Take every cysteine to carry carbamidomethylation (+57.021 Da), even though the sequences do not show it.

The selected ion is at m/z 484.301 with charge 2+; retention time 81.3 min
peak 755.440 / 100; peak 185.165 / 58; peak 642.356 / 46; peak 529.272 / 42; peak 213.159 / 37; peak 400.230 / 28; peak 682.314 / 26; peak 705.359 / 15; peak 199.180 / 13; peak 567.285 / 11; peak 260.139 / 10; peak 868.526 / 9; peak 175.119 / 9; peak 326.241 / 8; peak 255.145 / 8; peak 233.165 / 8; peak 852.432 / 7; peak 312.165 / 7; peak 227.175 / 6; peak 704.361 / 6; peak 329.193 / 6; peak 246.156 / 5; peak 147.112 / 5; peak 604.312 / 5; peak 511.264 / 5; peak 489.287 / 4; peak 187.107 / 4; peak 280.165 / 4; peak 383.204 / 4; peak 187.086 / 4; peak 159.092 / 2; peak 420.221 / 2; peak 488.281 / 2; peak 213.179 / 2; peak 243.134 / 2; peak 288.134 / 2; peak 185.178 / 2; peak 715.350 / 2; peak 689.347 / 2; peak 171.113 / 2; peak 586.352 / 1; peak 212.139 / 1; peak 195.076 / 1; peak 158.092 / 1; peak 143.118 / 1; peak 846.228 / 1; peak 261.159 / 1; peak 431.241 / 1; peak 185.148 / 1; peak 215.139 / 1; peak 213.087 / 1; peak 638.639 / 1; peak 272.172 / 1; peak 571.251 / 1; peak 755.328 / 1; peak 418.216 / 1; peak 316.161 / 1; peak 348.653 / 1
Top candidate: VILIEAGPR (prob. 70%); alternatively VLLIEAGPR (prob. 25%)
Leucine and isoleucine cannot be told apart here.
Annotation under the best match: 158.092 is y1-NH3 | 175.119 is y1 | 185.165 is a2 | 199.180 is int IL-CO | 213.159 is b2 | 215.139 is int IE-CO | 227.175 is int IL | 243.134 is int IE | 255.145 is y2-NH3 | 272.172 is y2 | 312.165 is y3-NH3 | 326.241 is b3 | 329.193 is y3 | 383.204 is y4-NH3 | 400.230 is y4 | 511.264 is y5-H2O | 529.272 is y5 | 642.356 is y6 | 755.440 is y7 | 868.526 is y8

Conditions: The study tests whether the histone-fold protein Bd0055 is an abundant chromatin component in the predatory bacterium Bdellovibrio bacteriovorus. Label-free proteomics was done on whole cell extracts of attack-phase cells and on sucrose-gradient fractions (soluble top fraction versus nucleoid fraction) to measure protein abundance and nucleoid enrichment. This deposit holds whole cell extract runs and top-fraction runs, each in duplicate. Experimental condition: organism: Bdellovibrio bacteriovorus; material: cells; extract: whole cell extract; method: Q Exactive, HCD, 120 min gradient. The enzyme used for digestion was trypsin. Spectra were acquired by HCD fragmentation.